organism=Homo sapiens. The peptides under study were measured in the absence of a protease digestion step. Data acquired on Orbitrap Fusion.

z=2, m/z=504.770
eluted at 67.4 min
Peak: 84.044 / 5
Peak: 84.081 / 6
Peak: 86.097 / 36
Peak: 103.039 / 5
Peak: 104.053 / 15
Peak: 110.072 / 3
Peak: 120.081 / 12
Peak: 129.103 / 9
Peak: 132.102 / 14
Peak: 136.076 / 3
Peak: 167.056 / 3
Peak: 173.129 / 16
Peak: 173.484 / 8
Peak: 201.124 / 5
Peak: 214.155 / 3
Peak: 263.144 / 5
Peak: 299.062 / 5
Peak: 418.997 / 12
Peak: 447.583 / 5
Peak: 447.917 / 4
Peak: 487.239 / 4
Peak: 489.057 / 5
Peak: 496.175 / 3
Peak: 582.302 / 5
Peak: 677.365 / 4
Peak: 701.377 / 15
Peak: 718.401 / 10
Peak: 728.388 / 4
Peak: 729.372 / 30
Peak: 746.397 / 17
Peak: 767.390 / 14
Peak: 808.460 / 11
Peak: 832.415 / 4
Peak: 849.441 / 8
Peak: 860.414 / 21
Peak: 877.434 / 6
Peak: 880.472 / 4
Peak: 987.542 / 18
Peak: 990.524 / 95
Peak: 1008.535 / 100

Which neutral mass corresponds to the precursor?
Using (m/z − 1.00728) × 2, the mass is 1007.525 Da.

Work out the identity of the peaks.
84.044 -> immonium Q-NH3 | 86.097 -> immonium L/I | 104.053 -> immonium M | 120.081 -> immonium F | 132.102 -> y1 | 214.155 -> a2 | 263.144 -> y2 | 582.302 -> b6-NH3 | 718.401 -> a7 | 728.388 -> b7-H2O | 729.372 -> b7-NH3 | 746.397 -> b7 | 767.390 -> y7 | 849.441 -> a8 | 860.414 -> b8-NH3 | 877.434 -> b8 | 880.472 -> y8 | 1008.535 -> p

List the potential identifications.
QLGRGSFML
Estimated probability: 0.99
Competing matches: none

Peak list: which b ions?
b7 and b8.

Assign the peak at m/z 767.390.
m/z 767.390 is assigned as y7, that is, the last 7 residues (GRGSFML), charge 1+.

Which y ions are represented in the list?
y1, y2, y7 and y8.